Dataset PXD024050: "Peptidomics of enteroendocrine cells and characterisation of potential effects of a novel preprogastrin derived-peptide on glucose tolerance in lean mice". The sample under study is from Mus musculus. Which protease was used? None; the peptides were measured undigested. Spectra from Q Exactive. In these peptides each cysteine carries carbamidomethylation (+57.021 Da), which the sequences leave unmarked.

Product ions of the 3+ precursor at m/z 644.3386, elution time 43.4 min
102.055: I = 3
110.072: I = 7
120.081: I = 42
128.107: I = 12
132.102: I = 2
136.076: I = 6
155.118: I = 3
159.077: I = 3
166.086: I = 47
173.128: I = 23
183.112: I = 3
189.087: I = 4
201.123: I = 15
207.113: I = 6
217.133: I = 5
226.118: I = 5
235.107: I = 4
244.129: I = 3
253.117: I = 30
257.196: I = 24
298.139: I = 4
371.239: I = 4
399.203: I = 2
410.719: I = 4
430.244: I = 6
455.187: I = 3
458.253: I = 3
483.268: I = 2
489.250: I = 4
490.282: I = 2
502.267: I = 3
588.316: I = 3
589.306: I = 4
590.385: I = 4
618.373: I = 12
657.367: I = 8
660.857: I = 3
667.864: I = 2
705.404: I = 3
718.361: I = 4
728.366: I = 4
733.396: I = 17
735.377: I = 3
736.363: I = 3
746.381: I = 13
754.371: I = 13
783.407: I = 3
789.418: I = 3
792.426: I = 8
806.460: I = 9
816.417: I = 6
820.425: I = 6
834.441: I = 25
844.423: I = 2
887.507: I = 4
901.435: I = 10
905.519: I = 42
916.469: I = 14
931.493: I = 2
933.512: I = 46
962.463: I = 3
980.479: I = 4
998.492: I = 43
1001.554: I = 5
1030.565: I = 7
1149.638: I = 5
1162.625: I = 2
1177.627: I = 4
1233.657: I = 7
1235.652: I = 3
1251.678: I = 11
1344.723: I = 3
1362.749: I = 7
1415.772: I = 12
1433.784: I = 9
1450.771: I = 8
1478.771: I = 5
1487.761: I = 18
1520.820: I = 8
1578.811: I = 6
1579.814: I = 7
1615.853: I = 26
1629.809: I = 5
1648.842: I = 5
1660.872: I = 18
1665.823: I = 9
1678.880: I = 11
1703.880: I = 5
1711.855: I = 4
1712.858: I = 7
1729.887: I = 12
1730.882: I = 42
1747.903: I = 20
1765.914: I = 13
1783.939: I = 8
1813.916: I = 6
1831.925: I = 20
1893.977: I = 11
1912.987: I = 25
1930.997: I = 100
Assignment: VTDKGRYLPFGKASGTSF
Match probability: 99%
Molecular formula: C88H135N23O26 | Theoretical neutral mass: 1929.9949 Da | Mass error: -0.5 ppm | Intensity explained: 67% | Bonds covered: 15 of 17 | Organism: Mus musculus
Peaks accounted for:
166.086	y1
253.117	y2
754.371	y8
901.435	y9
998.492	y10
1487.761	y14
1615.853	y15
1730.882	y16
1831.925	y17
916.469	y17++
201.123	b2
657.367	b6
820.425	b7
410.719	b7++
933.512	b8
1030.565	b9
1177.627	b10
1362.749	b12
1433.784	b13
1520.820	b14
789.418	b15++
1678.880	b16
1765.914	b17
235.107	y2-H2O
736.363	y8-H2O
980.479	y10-H2O
735.377	y14-H2O++
1712.858	y16-H2O
1813.916	y17-H2O
183.112	b2-H2O
298.139	b3-H2O
458.253	b8-H2O++
1415.772	b13-H2O
1660.872	b16-H2O
1747.903	b17-H2O
173.128	a2
905.519	a8
1149.638	a10
1930.997	parent
159.077	internal AS
189.087	internal TS
244.129	internal DK
430.244	internal PFGK
588.316	internal PFGKAS
120.081	imm. F
136.076	imm. Y